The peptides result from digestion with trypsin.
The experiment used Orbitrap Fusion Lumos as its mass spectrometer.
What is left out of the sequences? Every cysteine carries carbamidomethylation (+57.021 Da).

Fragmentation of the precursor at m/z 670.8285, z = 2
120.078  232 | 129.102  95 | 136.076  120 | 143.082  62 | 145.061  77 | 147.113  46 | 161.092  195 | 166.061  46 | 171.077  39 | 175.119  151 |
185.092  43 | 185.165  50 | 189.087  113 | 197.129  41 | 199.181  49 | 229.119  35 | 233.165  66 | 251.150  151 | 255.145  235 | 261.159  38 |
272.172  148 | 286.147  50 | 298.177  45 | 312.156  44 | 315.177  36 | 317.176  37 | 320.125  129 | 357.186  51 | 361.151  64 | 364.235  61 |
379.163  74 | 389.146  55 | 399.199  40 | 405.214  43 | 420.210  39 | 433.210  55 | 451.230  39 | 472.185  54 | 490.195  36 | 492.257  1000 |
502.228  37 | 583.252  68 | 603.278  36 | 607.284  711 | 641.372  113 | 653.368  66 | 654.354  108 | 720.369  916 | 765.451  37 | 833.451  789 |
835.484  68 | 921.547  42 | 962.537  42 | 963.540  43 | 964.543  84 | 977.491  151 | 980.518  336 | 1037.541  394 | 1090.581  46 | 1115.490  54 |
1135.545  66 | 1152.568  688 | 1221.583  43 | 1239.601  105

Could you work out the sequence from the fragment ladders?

Charge 2+ and m/z 670.8285 put the neutral mass of the precursor at 1339.642 Da.

The y series is read from the C-terminus and starts from water plus a proton (19.018):
y1 175.119: +156.101 = R
y2 272.172: +97.053 = P
y4 492.257: +220.085 = possibly G + Y
y5 607.284: +115.027 = D
y6 720.369: +113.085 = L/I
y7 833.451: +113.082 = L/I
y8 980.518: +147.067 = F
y9 1037.541: +57.023 = G
y10 1152.568: +115.027 = possibly D
y11 1239.601: +87.033 = S
Between the last y ion and the whole peptide (MH+): 101.05 = T

Combined: TS<gap 115.027>GFLLD<gap 220.085>PR. These steps give only the mass of each gap. Leu and Ile weigh the same, so both are written L.

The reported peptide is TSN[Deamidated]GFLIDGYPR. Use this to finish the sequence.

N[Deamidated] weighs 115.027, for the gap of 115.027.
GY weighs 220.085, for the gap of 220.085.
Total: 1339.641 Da calculated, 1339.642 Da from the precursor.

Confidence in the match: confident, 99%
Peak annotations:
- imm. Y, 136.076
- a2, 161.092
- b2-H2O, 171.077
- y1, 175.119
- b2, 189.087
- ID internal, 229.119
- FL-CO internal, 233.165
- y2-NH3, 255.145
- FL internal, 261.159
- y2, 272.172
- N[Deamidated]GF internal, 320.125
- N[Deamidated]GFL internal, 433.210
- b5-H2O, 490.195
- y4, 492.257
- b6-H2O, 603.278
- y5, 607.284
- y6, 720.369
- y7, 833.451
- y8, 980.518
- y9, 1037.541
- y10-NH3, 1135.545
- y10, 1152.568
- y11-H2O, 1221.583
- y11, 1239.601